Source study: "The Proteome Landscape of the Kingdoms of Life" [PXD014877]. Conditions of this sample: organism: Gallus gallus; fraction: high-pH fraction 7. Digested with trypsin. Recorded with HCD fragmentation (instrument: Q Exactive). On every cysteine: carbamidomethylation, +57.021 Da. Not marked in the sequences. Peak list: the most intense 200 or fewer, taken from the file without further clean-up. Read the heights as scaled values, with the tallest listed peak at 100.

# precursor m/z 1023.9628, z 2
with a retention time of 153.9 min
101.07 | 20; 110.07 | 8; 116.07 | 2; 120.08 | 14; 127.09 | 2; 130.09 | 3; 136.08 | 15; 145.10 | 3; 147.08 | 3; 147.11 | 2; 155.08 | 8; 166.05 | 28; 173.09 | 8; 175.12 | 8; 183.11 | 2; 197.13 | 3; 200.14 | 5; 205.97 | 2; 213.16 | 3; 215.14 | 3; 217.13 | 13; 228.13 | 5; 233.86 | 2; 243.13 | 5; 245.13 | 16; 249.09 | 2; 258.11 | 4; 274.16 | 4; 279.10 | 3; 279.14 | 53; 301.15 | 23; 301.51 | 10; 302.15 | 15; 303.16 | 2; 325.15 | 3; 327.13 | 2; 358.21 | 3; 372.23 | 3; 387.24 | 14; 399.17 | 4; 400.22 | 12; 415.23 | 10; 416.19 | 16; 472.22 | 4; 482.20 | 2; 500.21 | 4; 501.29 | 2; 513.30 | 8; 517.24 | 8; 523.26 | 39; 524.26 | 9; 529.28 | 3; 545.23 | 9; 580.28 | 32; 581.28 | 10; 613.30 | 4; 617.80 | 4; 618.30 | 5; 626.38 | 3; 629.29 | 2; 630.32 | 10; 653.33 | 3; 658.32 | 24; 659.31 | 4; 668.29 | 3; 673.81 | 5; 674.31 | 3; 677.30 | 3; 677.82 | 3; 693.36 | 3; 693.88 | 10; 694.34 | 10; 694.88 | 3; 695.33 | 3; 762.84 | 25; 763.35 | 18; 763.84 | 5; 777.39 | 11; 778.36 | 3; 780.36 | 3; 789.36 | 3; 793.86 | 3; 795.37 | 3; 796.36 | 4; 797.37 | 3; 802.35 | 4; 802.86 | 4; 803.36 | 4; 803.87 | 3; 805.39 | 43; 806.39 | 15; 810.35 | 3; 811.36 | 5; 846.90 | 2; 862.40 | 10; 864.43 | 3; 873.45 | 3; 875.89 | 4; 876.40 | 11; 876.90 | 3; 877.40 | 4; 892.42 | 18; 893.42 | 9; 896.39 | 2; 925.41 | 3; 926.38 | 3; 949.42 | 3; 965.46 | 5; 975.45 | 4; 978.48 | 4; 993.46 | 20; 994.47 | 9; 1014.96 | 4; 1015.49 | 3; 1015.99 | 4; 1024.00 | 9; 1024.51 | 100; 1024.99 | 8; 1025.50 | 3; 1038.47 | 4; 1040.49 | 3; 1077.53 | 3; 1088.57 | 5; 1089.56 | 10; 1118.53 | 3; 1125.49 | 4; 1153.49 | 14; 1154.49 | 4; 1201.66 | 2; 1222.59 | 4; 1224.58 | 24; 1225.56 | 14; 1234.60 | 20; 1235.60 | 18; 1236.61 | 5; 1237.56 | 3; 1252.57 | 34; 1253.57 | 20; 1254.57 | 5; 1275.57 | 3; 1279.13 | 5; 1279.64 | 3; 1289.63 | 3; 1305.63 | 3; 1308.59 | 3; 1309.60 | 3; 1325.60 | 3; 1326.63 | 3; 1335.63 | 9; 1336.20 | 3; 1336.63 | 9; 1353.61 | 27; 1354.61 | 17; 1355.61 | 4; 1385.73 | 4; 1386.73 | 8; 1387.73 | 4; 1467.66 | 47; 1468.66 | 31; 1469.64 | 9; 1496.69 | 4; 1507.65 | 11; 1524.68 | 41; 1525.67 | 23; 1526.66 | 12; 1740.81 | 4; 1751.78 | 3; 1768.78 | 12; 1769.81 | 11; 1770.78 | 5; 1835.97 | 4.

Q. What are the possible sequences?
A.
#1 RGSDELFSTCVTNGPFIM(ox), probability 99%

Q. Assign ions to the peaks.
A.
279.14 y2
1467.66 b13
805.39 b7
1524.68 b14
523.26 y4
1252.57 b11
580.28 y5
1468.66 b13 isotope
166.05 y1
1353.61 b12
762.84 b14++
1224.58 a11
658.32 b6
1525.67 b14 isotope
993.46 b9
1253.57 b11 isotope
892.42 b8
763.35 b14++ isotope
1354.61 b12 isotope
416.19 b4
245.13 internal PF
806.39 b7 isotope
302.15 internal GPF
1153.49 b10
120.08 immonium F
217.13 internal PF-CO
1768.78 b16
1526.66 b14 2nd isotope
876.40 b16-NH3++
1769.81 y16-CH4SO
777.39 a7
1507.65 b14-NH3
630.32 a6
415.23 internal GPFI
545.23 b5
994.47 b9 isotope
524.26 y4 isotope
893.42 b8 isotope
517.24 a5
155.08 internal GP
811.36 b15++
243.13 internal EL
1254.57 b11 2nd isotope
1154.49 b10 isotope
975.45 b9-H2O
1355.61 b12 2nd isotope
1014.96 precursor-H2O++
399.17 b4-NH3
1496.69 a14
877.40 b16-NH3++ 2nd isotope
1740.81 a16
875.89 b16-H2O++
1751.78 b16-NH3
795.37 y7
778.36 y7-NH3
358.21 internal PFI
677.30 b12++
876.90 b16-NH3++ isotope
215.14 y2-CH4SO
303.16 internal GPF isotope
127.09 internal GP-CO

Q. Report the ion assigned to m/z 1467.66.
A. That peak, m/z 1467.66, is b13: the first 13 residues (RGSDELFSTCVTN), charge 1+.

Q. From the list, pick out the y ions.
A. y1, y2, y4, y5 and y7.